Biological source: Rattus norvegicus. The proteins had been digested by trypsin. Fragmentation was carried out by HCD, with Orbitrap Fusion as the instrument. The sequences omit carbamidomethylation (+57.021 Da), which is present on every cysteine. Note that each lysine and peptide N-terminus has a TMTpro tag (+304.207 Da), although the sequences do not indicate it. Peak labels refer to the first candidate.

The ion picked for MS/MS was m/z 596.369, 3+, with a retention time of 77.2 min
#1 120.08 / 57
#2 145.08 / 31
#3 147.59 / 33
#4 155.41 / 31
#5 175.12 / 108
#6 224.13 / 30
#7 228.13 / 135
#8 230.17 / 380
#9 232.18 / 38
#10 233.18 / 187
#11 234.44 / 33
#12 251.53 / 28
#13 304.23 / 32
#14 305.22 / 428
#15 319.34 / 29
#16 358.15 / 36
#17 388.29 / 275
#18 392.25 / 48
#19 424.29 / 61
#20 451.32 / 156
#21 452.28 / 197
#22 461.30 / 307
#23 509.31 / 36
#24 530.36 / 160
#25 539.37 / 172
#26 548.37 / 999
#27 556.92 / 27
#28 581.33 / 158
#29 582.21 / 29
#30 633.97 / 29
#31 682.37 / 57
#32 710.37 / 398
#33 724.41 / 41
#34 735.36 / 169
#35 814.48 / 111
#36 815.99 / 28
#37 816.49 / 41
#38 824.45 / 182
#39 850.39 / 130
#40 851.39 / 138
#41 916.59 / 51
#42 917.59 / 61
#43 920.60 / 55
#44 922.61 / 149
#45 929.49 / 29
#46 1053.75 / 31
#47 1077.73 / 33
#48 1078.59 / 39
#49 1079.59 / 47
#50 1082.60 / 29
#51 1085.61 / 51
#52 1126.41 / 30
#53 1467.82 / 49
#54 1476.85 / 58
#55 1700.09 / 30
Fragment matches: 451.32 y1 +K | 548.37 y2 +P | 1077.73 y4 +KP | 539.37 y4++ | 452.28 b1 +F | 581.33 b2 +E | 710.37 b3 +E | 530.36 y2-H2O | 424.29 a1 | 682.37 a3 | 120.08 Imm-F | 305.22 tag ion
Possible sequences:
1) FEEKPPK	fairly high
Modifications: only the fixed ones
Calculated mass: 1786.0811 Da
Matched intensity: 46%
Bond coverage: 5 of 6
From protein: Growth factor inhibitor (Mtus1, B1A2U8)
Position in protein: 762-768
Taxon: Rattus norvegicus
Observed mass: 1786.085 Da
Order taken from the database: K4-P5